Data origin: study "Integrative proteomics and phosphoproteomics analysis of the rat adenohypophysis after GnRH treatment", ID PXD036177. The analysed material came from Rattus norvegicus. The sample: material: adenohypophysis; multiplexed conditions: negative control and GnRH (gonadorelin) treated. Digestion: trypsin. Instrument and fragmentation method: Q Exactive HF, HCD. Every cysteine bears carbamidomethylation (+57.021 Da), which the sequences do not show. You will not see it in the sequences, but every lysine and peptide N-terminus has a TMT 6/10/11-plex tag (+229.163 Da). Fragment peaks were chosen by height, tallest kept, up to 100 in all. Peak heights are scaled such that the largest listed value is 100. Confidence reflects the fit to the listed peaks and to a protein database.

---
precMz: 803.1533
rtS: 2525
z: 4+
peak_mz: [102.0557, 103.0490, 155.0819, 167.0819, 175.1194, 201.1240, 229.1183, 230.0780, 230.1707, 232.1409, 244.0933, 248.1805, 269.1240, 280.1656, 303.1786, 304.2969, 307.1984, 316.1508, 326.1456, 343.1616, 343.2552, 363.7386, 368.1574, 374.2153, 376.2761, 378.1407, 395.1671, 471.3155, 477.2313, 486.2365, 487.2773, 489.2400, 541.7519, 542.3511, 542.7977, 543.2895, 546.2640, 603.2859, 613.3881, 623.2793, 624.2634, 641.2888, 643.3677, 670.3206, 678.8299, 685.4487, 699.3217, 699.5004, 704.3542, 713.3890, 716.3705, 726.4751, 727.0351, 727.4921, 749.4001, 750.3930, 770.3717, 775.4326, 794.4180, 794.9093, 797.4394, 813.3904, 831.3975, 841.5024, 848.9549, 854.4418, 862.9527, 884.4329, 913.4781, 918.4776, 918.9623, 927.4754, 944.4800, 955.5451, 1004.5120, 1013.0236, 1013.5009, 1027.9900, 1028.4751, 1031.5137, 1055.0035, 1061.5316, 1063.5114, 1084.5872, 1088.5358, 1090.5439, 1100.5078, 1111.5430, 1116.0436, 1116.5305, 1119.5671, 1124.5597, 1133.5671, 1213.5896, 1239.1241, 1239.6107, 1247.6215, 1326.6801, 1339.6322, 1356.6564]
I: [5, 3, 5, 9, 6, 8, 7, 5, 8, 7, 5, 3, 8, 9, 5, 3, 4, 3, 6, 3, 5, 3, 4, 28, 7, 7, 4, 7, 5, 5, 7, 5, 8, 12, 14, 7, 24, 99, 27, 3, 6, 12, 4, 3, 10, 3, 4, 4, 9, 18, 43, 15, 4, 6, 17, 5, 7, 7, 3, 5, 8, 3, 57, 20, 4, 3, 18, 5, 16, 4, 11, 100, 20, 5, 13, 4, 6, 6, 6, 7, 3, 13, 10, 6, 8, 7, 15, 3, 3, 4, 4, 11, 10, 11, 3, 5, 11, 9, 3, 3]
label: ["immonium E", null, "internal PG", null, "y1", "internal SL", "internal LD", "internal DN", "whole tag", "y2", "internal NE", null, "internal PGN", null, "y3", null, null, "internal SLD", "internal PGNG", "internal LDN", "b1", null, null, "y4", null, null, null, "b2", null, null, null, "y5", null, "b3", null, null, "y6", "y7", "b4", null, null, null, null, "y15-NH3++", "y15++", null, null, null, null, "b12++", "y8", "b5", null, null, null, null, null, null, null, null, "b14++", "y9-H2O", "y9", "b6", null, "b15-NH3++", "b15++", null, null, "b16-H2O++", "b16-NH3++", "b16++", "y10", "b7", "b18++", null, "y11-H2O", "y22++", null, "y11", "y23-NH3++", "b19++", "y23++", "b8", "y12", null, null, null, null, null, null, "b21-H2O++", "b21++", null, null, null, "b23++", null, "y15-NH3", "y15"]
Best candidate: LQAALDNEAGGRPAMEPGNGSLDLGGDAAGR, secure
Chemical formula: C129[13C]4H218N41[15N]O48S
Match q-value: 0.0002
Neutral mass: 3208.584 Da